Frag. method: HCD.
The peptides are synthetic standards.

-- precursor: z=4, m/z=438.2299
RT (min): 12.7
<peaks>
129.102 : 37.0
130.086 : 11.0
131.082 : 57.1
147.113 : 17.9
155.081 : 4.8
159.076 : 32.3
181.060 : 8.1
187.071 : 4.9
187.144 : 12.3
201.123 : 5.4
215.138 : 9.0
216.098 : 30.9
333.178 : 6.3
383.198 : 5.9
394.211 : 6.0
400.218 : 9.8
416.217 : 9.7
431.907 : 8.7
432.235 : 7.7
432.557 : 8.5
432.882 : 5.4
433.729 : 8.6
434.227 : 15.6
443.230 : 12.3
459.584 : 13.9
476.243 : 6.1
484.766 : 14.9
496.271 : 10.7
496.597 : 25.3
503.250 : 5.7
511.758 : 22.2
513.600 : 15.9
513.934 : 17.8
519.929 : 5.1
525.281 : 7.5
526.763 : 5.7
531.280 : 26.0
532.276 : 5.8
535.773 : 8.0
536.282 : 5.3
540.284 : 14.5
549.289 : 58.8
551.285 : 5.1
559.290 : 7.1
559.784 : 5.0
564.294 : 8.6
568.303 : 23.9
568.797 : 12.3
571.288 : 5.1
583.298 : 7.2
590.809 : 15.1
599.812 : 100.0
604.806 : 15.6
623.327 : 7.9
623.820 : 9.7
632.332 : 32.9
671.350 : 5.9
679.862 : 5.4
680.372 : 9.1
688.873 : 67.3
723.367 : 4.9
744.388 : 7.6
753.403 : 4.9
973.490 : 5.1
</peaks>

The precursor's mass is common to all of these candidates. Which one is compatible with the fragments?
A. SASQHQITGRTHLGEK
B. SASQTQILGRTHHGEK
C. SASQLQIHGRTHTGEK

C
Matched b and y fragment ions: 6 for A, 6 for B and 12 for C.

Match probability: 99%
Interpreted peaks: 147.113 = y1, 333.178 = y3, 434.227 = y4, 571.288 = y5, 443.230 = y8²⁺, 511.758 = y9²⁺, 568.303 = y10²⁺, 632.332 = y11²⁺, 688.873 = y12²⁺, 459.584 = y12³⁺, 531.280 = y14³⁺, 159.076 = b2, 129.102 = y1-H2O, 130.086 = y1-NH3, 416.217 = y4-H2O, 503.250 = y9-NH3²⁺, 559.290 = y10-H2O²⁺, 559.784 = y10-NH3²⁺, 623.327 = y11-H2O²⁺, 623.820 = y11-NH3²⁺, 679.862 = y12-H2O²⁺, 744.388 = y13-NH3²⁺, 131.082 = a2, 433.729 = precursor-H2O⁴⁺, 187.071 = int(GE), 216.098 = int(SQ), 400.218 = int(ASQL)